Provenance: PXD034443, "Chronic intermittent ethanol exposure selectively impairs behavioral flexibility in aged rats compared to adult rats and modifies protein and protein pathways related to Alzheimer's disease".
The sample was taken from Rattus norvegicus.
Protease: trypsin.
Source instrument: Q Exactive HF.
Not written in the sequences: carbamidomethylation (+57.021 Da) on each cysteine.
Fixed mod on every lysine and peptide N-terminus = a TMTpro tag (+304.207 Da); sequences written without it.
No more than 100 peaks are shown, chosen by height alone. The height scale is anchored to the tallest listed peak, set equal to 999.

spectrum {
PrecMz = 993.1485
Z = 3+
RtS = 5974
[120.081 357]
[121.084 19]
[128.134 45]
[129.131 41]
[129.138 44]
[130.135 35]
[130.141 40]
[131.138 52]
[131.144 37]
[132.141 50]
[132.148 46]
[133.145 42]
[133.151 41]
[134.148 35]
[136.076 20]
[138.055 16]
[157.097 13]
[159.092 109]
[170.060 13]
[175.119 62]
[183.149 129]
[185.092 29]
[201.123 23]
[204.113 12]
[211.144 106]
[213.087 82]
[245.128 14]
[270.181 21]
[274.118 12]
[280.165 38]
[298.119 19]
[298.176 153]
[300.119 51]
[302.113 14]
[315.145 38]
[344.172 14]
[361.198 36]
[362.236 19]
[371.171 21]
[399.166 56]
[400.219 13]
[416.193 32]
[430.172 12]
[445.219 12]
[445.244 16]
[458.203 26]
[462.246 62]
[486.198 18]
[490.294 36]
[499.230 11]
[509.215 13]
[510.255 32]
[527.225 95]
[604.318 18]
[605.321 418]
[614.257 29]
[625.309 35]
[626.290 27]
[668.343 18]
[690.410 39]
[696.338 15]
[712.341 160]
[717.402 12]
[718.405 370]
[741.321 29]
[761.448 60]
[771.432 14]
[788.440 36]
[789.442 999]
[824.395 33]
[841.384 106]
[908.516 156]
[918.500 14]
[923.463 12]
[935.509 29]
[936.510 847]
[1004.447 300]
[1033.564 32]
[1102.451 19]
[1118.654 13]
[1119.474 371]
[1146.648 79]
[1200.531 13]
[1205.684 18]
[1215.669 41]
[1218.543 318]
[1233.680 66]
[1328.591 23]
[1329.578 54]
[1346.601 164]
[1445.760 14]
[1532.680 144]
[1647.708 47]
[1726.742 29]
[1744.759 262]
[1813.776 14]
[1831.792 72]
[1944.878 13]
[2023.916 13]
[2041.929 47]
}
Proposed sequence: GQDLAFPLSPDWQVDYESYTWR
Confidence in the match: 99%
Formula: C132[13C]7H194N30[15N]2O41
Theoretical neutral mass: 2976.4255 Da
Bond coverage: 21 of 21
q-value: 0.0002
Order not shown by the fragments: none
Marked peaks: 175.119 y1, 361.198 y2, 462.246 y3, 625.309 y4, 712.341 y5, 841.384 y6, 1004.447 y7, 1119.474 y8, 1218.543 y9, 1346.601 y10, 1532.680 y11, 1647.708 y12, 1744.759 y13, 1831.792 y14, 1944.878 y15, 2041.929 y16, 362.236 b1, 490.294 b2, 605.321 b3, 718.405 b4, 789.442 b5, 936.510 b6, 1033.564 b7, 1146.648 b8, 1233.680 b9, 1445.760 b11, 344.172 y2-NH3, 445.219 y3-NH3, 1102.451 y8-NH3, 1200.531 y9-H2O, 1328.591 y10-H2O, 1329.578 y10-NH3, 1726.742 y13-H2O, 1813.776 y14-H2O, 2023.916 y16-H2O, 771.432 b5-H2O, 918.500 b6-H2O, 1215.669 b9-H2O, 690.410 a4, 761.448 a5, 908.516 a6, 1118.654 a8, 1205.684 a9, 157.097 internal SP-CO, 183.149 internal PL-CO, 185.092 internal SP, 201.123 internal LS, 211.144 internal PL, 213.087 internal PD, 245.128 internal FP, 274.118 internal DW-CO, 280.165 internal PLS-H2O, 298.176 internal PLS, 300.119 internal SPD, 302.113 internal DW, 315.145 internal WQ, 399.166 internal PDW, 430.172 internal DWQ, 445.244 internal FPLS, 486.198 internal SPDW, 510.255 internal PLSPD, 527.225 internal PDWQ, 626.290 internal PDWQV, 696.338 internal PLSPDW, 741.321 internal PDWQVD, 120.081 imm F, 136.076 imm Y, 159.092 imm W, 128.134 reporter, 129.131 reporter, 129.138 reporter, 130.135 reporter, 130.141 reporter, 131.138 reporter, 131.144 reporter, 132.141 reporter, 132.148 reporter, 133.145 reporter, 133.151 reporter, 134.148 reporter, 121.084 imm F M+1